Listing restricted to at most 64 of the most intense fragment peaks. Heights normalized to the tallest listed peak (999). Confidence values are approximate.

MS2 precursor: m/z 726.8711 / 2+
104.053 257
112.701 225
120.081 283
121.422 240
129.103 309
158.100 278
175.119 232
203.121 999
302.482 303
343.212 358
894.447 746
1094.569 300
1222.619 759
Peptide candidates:
#1 MVGASIAFFGEPAR, fairly high, 90%
Modifications: none | Precursor error: +3.1 ppm | Bonds covered: 5 of 13 | Residues whose order the peaks leave open: M1-V2, G3-A4, S5-I6, A7-E11, P12-A13
Identified fragments:
104.053: imm M
120.081: imm F
175.119: y1+
203.121: a2+
343.212: y3+
894.447: y8+
1094.569: y10+
1222.619: y12+

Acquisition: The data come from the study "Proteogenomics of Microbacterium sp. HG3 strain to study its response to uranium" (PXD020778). This one is from Microbacterium sp. Experimental condition: strain: HG3. The protease used was trypsin. Spectra were acquired on Q Exactive HF.